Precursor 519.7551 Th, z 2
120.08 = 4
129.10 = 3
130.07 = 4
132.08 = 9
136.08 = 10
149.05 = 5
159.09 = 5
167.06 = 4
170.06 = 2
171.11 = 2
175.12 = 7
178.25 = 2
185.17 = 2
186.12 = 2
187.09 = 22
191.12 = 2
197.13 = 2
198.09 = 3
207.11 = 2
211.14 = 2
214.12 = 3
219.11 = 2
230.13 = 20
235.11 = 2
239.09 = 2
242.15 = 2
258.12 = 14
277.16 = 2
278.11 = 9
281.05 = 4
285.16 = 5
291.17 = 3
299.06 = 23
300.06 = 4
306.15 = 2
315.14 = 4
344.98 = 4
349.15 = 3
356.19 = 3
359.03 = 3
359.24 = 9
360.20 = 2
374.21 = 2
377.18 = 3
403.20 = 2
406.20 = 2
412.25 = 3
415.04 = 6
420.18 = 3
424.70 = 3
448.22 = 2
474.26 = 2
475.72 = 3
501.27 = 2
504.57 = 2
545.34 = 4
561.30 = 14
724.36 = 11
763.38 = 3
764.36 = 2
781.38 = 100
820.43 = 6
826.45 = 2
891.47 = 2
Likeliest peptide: AWGYSDLAR
Confidence: 99%
Formula: C47H67N13O14
Mass error: +2.5 ppm
Explained intensity: 51%
Cleavages seen: 5 of 8
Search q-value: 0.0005
Measured neutral mass: 1037.496 Da
Residues whose order the peaks leave open: A1-W2, S5-D6, L7-A8
Explained peaks: 136.08 (Y immonium), 159.09 (W immonium), 175.12 (y1), 230.13 (a2), 258.12 (b2), 315.14 (b3), 359.24 (y3), 475.72 (y8-NH3++), 561.30 (y5), 724.36 (y6), 763.38 (y7-H2O), 764.36 (y7-NH3), 781.38 (y7)

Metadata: The sample is from Moorella thermoacetica ATCC 39073. Conditions of this sample: strain: ATCC 39073. Proteolysis was carried out with trypsin. MS instrument: Orbitrap Fusion Lumos | fragmentation: HCD.